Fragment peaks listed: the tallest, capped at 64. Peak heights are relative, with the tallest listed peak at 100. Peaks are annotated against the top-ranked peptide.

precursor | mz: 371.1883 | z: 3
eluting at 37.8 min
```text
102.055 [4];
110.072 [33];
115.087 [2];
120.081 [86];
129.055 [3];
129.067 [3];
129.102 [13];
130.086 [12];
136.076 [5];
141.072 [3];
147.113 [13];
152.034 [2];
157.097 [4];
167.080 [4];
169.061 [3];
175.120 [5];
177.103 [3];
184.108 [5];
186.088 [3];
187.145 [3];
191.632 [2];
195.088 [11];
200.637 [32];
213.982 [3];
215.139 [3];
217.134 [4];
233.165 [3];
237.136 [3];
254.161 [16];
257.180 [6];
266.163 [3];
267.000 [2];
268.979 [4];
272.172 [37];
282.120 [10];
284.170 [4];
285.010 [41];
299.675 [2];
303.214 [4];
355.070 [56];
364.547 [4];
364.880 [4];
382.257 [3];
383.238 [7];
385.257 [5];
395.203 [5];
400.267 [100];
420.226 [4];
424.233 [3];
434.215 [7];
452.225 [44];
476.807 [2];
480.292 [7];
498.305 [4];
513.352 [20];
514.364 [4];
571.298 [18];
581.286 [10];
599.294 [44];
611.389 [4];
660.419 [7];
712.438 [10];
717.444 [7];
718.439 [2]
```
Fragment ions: 147.11 -> y1 +K, 284.17 -> y2 +H, 383.24 -> y3 +V, 480.29 -> y4 +P, 420.23 -> y7++ +PFD, 186.09 -> b2 +GQ, 129.10 -> y1-H2O, 130.09 -> y1-NH3, 266.16 -> y2-H2O, 169.06 -> b2-NH3, 110.07 -> imm. H, 120.08 -> imm. F
Top hit: GQSPFDPVHK
Conf.: confident
Molecular formula: C50H74N14O15
Error: -2.5 ppm
Share of listed intensity explained: 24%
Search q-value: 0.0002
Protein's organism: Mus musculus
Order not shown by the fragments: G1-Q2, P4-D6

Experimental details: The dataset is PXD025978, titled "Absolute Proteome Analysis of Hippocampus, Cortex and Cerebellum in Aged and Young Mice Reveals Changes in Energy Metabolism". Species: Mus musculus. Sample details: strain: C57BL/10J; extract: SDS lysate, MED FASP LysC and trypsin digest. Digestion enzyme: trypsin. Fragmentation: HCD; instrument: Q Exactive HF.